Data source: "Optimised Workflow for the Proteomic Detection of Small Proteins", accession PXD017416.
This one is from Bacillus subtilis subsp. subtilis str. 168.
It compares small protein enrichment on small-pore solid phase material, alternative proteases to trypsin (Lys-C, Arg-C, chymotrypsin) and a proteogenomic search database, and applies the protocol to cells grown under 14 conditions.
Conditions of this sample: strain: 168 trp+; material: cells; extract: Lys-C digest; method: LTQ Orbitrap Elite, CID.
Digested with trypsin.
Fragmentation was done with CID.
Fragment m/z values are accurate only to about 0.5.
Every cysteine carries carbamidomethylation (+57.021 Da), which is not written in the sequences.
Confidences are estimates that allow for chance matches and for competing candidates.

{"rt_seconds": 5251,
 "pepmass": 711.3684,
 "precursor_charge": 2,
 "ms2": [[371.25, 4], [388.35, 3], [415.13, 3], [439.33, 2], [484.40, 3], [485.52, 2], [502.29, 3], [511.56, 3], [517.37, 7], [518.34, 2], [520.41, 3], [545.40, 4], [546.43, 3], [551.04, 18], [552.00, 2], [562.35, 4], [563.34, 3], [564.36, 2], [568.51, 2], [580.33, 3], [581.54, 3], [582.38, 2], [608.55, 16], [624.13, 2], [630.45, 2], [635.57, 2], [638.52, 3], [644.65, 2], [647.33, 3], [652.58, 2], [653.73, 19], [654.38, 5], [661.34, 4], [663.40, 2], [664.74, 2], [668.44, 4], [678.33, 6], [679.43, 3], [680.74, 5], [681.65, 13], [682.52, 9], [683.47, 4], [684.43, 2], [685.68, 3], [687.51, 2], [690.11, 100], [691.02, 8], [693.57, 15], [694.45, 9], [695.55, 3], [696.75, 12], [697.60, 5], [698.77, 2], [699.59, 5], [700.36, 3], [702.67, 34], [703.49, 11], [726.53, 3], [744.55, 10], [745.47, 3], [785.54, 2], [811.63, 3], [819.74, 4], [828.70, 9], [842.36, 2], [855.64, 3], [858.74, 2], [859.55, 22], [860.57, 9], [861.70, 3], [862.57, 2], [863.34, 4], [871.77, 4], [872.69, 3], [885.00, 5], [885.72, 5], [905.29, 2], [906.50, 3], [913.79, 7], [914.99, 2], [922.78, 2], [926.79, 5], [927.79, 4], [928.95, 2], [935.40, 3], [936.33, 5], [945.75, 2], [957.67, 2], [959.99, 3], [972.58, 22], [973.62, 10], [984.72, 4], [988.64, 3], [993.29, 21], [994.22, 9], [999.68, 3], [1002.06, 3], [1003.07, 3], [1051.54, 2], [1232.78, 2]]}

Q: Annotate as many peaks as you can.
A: 388.35 y3, 517.37 y4, 630.45 y5, 744.55 y6, 859.55 y7, 972.58 y8, 551.04 y9++, 608.55 y10++, 563.34 b4, 678.33 b5, 371.25 y3-NH3, 726.53 y6-H2O, 545.40 b4-H2O, 661.34 b5-NH3, 702.67 p-H2O++, 518.34 y4 isotope, 679.43 b5 isotope, 745.47 y6 isotope, 860.57 y7 isotope, 973.62 y8 isotope

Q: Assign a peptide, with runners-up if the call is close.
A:
  [Carbamyl]-YDKLDNIEQLK (0.85)

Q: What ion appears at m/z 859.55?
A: The peak at m/z 859.55 comes from y7, that is, the last 7 residues (DNIEQLK), charge 1+.